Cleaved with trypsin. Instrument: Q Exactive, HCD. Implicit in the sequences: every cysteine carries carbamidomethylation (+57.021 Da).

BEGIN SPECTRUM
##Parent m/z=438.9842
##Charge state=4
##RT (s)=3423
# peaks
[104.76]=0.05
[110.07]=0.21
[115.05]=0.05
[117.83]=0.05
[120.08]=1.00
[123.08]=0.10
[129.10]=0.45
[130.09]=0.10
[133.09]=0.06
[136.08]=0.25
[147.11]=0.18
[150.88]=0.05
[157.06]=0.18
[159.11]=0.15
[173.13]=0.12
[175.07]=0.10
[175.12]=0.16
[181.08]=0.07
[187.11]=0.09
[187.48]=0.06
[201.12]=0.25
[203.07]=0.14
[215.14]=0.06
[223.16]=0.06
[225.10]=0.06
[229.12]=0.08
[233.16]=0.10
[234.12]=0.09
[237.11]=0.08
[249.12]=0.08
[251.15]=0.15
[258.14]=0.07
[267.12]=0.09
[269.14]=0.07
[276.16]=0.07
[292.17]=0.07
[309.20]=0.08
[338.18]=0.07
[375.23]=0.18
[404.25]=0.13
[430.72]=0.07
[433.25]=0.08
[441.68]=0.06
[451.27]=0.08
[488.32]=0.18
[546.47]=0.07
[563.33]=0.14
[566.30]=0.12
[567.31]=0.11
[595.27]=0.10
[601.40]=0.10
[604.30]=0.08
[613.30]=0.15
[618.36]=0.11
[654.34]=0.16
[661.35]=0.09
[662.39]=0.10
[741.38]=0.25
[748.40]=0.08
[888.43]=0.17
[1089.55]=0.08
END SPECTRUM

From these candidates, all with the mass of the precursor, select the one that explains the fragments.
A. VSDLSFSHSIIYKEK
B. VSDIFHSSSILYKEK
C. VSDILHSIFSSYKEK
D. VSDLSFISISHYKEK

Answer: C
Matching the b and y ions to the spectrum gives 5 for A, 5 for B, 10 for C and 5 for D.

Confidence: 0.99
Fragment assignments:
110.07  immonium H
120.08  immonium F
129.10  y1-18
130.09  y1-17
136.08  immonium Y
147.11  y1
157.06  int SS-18
159.11  a2
173.13  int SI-28
175.07  int SS
187.11  b2
201.12  int SI
203.07  int SD
223.16  int LH-28
225.10  int HS
229.12  int DI
251.15  int LH
258.14  y2-18
276.16  y2
292.17  int YK
338.18  int LHS
404.25  y3
433.25  b8^2+
567.31  y4
604.30  y10-18^2+
613.30  y10^2+
654.34  y5
661.35  y11-17^2+
741.38  y6
888.43  y7